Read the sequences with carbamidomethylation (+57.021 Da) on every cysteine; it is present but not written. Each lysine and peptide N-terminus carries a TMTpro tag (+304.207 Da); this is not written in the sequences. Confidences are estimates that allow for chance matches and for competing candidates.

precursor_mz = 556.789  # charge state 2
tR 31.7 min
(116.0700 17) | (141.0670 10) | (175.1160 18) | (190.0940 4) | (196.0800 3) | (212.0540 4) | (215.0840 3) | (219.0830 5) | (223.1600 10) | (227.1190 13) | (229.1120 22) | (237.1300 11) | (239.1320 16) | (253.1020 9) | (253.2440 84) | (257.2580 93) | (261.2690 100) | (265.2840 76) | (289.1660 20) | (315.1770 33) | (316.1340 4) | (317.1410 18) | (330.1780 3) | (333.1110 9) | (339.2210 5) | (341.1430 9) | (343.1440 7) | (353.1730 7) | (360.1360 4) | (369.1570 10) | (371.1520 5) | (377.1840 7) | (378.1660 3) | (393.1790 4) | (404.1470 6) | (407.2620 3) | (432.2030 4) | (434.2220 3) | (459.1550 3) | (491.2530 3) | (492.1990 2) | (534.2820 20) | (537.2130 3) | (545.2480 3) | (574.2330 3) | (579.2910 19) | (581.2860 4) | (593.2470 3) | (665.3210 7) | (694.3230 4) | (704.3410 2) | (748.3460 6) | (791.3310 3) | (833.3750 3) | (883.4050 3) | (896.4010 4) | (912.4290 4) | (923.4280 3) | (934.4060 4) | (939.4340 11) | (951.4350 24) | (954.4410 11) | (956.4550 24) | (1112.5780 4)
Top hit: NDMTTAR
Probability: 0.90
Mods: only the fixed ones
Calculated monoisotopic mass: 1111.5616 Da
Matched intensity: 9%
Observed mass: 1111.563 Da
Residues whose order the peaks leave open: T4-A6
Fragment assignments:
(116.0700 17) = n/a | (141.0670 10) = n/a | (175.1160 18) = y1 | (190.0940 4) = n/a | (196.0800 3) = n/a | (212.0540 4) = n/a | (215.0840 3) = n/a | (219.0830 5) = n/a | (223.1600 10) = n/a | (227.1190 13) = n/a | (229.1120 22) = n/a | (237.1300 11) = n/a | (239.1320 16) = n/a | (253.1020 9) = n/a | (253.2440 84) = n/a | (257.2580 93) = n/a | (261.2690 100) = n/a | (265.2840 76) = n/a | (289.1660 20) = n/a | (315.1770 33) = n/a | (316.1340 4) = n/a | (317.1410 18) = n/a | (330.1780 3) = y3-NH3 | (333.1110 9) = n/a | (339.2210 5) = n/a | (341.1430 9) = n/a | (343.1440 7) = n/a | (353.1730 7) = n/a | (360.1360 4) = n/a | (369.1570 10) = n/a | (371.1520 5) = n/a | (377.1840 7) = n/a | (378.1660 3) = n/a | (393.1790 4) = n/a | (404.1470 6) = n/a | (407.2620 3) = n/a | (432.2030 4) = n/a | (434.2220 3) = n/a | (459.1550 3) = n/a | (491.2530 3) = n/a | (492.1990 2) = n/a | (534.2820 20) = b2 | (537.2130 3) = n/a | (545.2480 3) = n/a | (574.2330 3) = n/a | (579.2910 19) = y5 | (581.2860 4) = n/a | (593.2470 3) = n/a | (665.3210 7) = b3 | (694.3230 4) = y6 | (704.3410 2) = n/a | (748.3460 6) = n/a | (791.3310 3) = n/a | (833.3750 3) = n/a | (883.4050 3) = n/a | (896.4010 4) = n/a | (912.4290 4) = n/a | (923.4280 3) = n/a | (934.4060 4) = n/a | (939.4340 11) = n/a | (951.4350 24) = n/a | (954.4410 11) = n/a | (956.4550 24) = n/a | (1112.5780 4) = n/a

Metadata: The sample was sourced from Cricetulus griseus. Conditions of this sample: run type: fraction series; strain: CHO-K1 GS; material: cells; extract: tryptic peptides, high pH reversed-phase fraction; fraction: fraction 1. The proteins underwent trypsin digestion. MS used: timsTOF Pro.